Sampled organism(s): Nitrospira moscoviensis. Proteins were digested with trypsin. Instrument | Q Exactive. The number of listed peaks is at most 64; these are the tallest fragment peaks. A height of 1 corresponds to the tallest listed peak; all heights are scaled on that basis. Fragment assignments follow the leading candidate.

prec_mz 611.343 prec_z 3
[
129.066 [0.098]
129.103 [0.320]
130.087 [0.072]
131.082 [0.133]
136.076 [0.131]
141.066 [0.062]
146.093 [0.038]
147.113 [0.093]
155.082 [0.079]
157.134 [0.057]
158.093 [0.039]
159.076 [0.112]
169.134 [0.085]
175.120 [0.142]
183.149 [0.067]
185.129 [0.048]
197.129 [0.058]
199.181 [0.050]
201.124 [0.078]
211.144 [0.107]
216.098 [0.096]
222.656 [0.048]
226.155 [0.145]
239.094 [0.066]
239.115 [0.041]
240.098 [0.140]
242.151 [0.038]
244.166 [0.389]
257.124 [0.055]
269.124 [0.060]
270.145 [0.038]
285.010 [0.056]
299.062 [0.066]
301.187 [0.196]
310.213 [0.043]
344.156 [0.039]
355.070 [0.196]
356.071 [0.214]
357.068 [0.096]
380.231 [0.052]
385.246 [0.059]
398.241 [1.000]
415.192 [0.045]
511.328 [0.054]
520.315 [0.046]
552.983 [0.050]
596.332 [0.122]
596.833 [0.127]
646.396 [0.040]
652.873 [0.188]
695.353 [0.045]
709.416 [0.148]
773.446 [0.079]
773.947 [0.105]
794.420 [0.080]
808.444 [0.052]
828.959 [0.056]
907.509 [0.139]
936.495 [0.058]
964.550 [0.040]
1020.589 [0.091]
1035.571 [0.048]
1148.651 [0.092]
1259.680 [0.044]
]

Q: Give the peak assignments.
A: y1-H2O 129.103, y1-NH3 130.087, a2 131.082, immonium Y 136.076, b2-H2O 141.066, y1 147.113, internal PG 155.082, b2 159.076, internal IP-CO 183.149, internal IP 211.144, internal SQ 216.098, y2-H2O 226.155, internal QI 242.151, y2 244.166, internal QQ 257.124, b3-H2O 269.124, y3 301.187, internal VIP 310.213, internal SQQ 344.156, y4-H2O 380.231, y4 398.241, b4 415.192, y5 511.328, y10(2+) 596.332, y10(2+) M+1 596.833, y11(2+) 652.873, y12(2+) 709.416, y13(2+) 773.446, y13(2+) M+1 773.947, y14-NH3(2+) 828.959

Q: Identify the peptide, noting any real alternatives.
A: ASQQIIFRYDVIPGPK, very high

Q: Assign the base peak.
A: The ion at m/z 398.241 is y4, corresponding to the last 4 residues (PGPK), charge 1+.

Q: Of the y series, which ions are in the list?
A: y1, y2, y3, y4, y5, y10, y11, y12 and y13.

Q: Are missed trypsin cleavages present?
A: After R8; 1 in total.